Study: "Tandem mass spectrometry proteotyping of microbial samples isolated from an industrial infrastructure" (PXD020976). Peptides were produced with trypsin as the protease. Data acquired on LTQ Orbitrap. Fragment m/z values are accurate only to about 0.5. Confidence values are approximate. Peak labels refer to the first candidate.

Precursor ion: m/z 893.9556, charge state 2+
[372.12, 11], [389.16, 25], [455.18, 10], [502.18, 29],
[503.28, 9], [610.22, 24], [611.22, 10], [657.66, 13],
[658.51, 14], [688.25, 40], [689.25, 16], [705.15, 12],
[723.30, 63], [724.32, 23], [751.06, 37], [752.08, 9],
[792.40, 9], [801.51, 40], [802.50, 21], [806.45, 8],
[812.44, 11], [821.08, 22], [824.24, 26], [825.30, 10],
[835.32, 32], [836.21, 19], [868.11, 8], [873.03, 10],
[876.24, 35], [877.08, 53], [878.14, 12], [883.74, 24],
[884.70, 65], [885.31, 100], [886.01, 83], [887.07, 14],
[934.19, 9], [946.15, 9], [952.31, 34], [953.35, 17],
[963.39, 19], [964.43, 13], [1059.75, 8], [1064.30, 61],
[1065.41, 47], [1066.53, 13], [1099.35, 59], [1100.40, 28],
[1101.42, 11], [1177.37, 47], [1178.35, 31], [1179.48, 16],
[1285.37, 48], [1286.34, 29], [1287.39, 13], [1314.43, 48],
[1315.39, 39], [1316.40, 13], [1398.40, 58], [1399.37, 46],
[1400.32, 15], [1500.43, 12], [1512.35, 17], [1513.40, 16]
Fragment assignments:
* 389.16 = y3 +NQK
* 502.18 = y4 +L
* 688.25 = y5 +W
* 835.32 = y6 +F
* 963.39 = y7 +Q
* 1064.30 = y8 +T
* 1177.37 = y9 +L
* 1314.43 = y10 +H
* 657.66 = y10++
* 1500.43 = y11 +W
* 751.06 = y11++
* 801.51 = y12++ +T
* 610.22 = b5
* 723.30 = b6 +L
* 824.24 = b7 +T
* 952.31 = b8 +Q
* 1099.35 = b9 +F
* 1285.37 = b10 +W
* 1398.40 = b11 +L
* 372.12 = y3-NH3
* 455.18 = b4-H2O
* 705.15 = b6-H2O
* 934.19 = b8-H2O
* 884.70 = precursor-H2O++
* 503.28 = y4 isotope
* 611.22 = b5 isotope
* 689.25 = y5 isotope
* 724.32 = b6 isotope
* 825.30 = b7 isotope
* 836.21 = y6 isotope
* 953.35 = b8 isotope
* 964.43 = y7 isotope
* 1065.41 = y8 isotope
* 1100.40 = b9 isotope
* 1178.35 = y9 isotope
* 1286.34 = b10 isotope
* 1315.39 = y10 isotope
* 1399.37 = b11 isotope
Matches:
#1 GQTWHLTQFWLNQK 0.99
Formula: C84H119N23O21; Calculated monoisotopic mass: 1785.8951 Da; Intensity explained: 67%; Backbone bonds with an ion: 10 of 13; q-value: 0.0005; Order taken from the database: G1-Q2, N12-K14